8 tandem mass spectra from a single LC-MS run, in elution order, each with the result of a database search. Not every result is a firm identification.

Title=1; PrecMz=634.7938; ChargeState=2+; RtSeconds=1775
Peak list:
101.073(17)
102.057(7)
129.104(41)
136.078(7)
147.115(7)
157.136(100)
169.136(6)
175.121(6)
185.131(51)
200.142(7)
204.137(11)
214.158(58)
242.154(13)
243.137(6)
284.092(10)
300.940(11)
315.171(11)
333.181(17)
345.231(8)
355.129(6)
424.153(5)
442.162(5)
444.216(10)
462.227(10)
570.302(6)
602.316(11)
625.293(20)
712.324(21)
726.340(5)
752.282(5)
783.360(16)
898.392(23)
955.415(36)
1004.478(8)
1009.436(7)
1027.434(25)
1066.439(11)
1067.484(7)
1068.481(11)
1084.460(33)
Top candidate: ALEGDASYEE(cam)K
Confidence: 0.75
Alternatives: other (0.25)
Fragment assignments: 147.115 (y1); 333.181 (y2); 462.227 (y3); 625.293 (y4); 712.324 (y5); 783.360 (y6); 898.392 (y7); 955.415 (y8); 1084.460 (y9); 185.131 (b2); 129.104 (y1-H2O); 315.171 (y2-H2O); 444.216 (y3-H2O); 1066.439 (y9-H2O); 157.136 (a2); 243.137 (int(LE)); 102.057 (immonium E); 136.078 (immonium Y)

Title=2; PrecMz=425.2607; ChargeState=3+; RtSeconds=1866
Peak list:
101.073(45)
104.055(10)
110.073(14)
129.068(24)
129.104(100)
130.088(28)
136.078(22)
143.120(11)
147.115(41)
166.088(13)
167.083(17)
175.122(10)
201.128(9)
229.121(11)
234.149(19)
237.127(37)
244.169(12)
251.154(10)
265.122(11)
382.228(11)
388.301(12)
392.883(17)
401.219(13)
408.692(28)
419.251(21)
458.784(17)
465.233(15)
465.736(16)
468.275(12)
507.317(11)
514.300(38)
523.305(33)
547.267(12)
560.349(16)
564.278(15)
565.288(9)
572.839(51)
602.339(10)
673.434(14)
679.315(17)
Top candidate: KMNISRPVISK selected as M+1
Confidence: 0.65
Alternatives: other (0.35)
Fragment assignments: 147.115 (y1); 234.149 (y2); 507.317 (y9²⁺); 572.839 (y10²⁺); 130.088 (y1-NH3); 419.251 (prec-NH3³⁺); 104.055 (immonium M)

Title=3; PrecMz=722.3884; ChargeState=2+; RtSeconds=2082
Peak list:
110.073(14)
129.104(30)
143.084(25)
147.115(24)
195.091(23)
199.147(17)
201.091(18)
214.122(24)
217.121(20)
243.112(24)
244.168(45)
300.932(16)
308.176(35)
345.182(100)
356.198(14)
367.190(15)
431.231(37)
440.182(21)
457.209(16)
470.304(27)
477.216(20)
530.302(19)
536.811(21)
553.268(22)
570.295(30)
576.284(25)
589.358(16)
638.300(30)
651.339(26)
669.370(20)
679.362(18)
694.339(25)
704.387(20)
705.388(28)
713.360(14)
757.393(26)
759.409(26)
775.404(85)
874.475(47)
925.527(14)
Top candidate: AAAENIVP(ox)NTTGAAK
Confidence: 0.35
Alternatives: other (0.65)
Fragment assignments: 147.115 (y1); 775.404 (y8); 874.475 (y9); 651.339 (y13²⁺); 143.084 (b2); 214.122 (b3); 457.209 (b5); 570.295 (b6); 669.370 (b7); 129.104 (y1-H2O); 530.302 (y6-H2O); 757.393 (y8-H2O); 440.182 (b5-NH3); 553.268 (b6-NH3)

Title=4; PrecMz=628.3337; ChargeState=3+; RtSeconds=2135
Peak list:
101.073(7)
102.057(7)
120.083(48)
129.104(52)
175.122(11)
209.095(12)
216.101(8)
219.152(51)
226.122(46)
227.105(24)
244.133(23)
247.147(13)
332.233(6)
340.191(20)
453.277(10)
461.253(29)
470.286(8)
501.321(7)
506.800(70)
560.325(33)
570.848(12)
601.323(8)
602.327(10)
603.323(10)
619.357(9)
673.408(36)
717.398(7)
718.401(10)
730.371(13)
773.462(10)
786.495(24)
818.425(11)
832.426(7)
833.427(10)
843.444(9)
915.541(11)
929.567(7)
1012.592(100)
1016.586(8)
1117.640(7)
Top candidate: FVNTDSTTSGVNVEVGKK selected as M+1
Confidence: 0.90
Fragment assignments: 332.233 (y3); 773.462 (y7); 1016.586 (y10); 1117.640 (y11); 818.425 (y16²⁺); 247.147 (b2); 129.104 (y1-H2O); 219.152 (a2); 226.122 (int(SGV-H2O)); 244.133 (int(SGV)); 102.057 (immonium E); 120.083 (immonium F)

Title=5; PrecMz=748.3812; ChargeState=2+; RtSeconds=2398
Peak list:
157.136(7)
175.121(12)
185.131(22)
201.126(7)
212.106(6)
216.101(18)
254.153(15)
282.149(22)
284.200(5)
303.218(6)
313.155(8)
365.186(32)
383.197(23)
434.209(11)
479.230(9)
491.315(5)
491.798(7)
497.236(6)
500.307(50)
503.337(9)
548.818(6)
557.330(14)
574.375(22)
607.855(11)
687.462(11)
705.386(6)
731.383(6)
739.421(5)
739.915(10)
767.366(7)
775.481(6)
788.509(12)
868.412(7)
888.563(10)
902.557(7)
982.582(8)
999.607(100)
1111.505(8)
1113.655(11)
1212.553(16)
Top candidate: LAVTDQTFENETK
Confidence: 0.85
Alternatives: other (0.15)
Fragment assignments: 767.366 (y6); 868.412 (y7); 1111.505 (y9); 1212.553 (y10); 185.131 (b2); 284.200 (b3); 157.136 (a2)

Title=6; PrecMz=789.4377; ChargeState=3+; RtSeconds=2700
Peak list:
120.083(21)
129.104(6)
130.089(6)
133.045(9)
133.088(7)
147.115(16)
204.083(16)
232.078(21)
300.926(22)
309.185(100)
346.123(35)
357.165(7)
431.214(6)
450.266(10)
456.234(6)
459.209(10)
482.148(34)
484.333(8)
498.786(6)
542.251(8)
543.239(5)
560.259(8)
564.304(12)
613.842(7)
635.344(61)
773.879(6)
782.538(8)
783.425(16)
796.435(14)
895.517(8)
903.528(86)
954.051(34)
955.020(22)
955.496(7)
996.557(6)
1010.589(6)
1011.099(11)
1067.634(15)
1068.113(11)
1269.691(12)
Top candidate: C(cam)ANLTPAQQAEKEAAGLKPVIR selected as M+1
Confidence: 0.90
Fragment assignments: 484.333 (y4); 782.538 (y7); 903.528 (y17²⁺); 954.051 (y18²⁺); 1010.589 (y19²⁺); 232.078 (b2); 346.123 (b3); 459.209 (b4); 560.259 (b5); 542.251 (b5-H2O); 133.045 (a1); 204.083 (a2); 431.214 (a4); 783.425 (prec-NH3³⁺); 1011.099 (y19²⁺ isotope)

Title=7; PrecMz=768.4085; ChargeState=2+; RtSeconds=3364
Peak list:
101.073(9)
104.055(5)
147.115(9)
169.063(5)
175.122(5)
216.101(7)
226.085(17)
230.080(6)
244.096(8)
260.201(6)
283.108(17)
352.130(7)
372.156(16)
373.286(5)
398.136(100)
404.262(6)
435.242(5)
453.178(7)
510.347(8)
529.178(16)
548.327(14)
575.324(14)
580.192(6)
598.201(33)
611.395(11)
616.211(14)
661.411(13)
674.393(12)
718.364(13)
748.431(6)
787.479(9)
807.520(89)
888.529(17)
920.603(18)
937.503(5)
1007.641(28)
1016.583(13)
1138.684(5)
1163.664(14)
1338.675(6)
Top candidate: AN(-nh3)GGDMSLPVTHLLK
Confidence: 0.75
Alternatives: other (0.25)
Fragment assignments: 147.115 (y1); 260.201 (y2); 373.286 (y3); 510.347 (y4); 611.395 (y5); 807.520 (y7); 404.262 (y7²⁺); 920.603 (y8); 1007.641 (y9); 1138.684 (y10); 169.063 (b2); 226.085 (b3); 283.108 (b4); 398.136 (b5); 529.178 (b6); 616.211 (b7); 598.201 (b7-H2O); 230.080 (int(GGD)); 435.242 (int(PVTH)); 548.327 (int(PVTHL)); 661.411 (int(PVTHLL)); 104.055 (immonium M)

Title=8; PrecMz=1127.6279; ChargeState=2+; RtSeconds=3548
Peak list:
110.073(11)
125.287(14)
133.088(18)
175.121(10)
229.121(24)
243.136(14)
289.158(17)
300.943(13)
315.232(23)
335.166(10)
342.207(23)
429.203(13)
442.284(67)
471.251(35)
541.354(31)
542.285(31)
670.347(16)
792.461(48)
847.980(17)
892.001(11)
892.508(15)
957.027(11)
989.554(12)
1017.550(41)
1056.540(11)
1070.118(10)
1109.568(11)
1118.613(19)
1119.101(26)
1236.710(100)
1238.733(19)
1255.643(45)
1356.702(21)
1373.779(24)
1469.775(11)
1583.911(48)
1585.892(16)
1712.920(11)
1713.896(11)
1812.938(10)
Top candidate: DIIEAQPLHPENLLEVPLGR selected as M+1
Confidence: 0.98
Fragment assignments: 175.121 (y1); 442.284 (y4); 541.354 (y5); 1236.710 (y11); 1373.779 (y12); 1583.911 (y14); 792.461 (y14²⁺); 892.001 (y16²⁺); 229.121 (b2); 342.207 (b3); 471.251 (b4); 542.285 (b5); 670.347 (b6); 1017.550 (b9); 1712.920 (b15); 847.980 (y15-NH3²⁺); 989.554 (a9); 1118.613 (prec-NH3²⁺); 243.136 (int(IE)); 110.073 (immonium H); 892.508 (y16²⁺ isotope)

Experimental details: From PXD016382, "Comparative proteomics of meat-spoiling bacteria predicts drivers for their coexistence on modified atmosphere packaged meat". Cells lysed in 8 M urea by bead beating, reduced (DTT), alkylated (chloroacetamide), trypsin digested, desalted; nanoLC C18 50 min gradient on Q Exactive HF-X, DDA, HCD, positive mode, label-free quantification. Experimental condition: material: bacterial cells; medium: meat simulation medium; time: exponential growth phase. Proteolysis was carried out with trypsin. The measurements used Q Exactive HF-X as the mass spectrometer and HCD for fragmentation.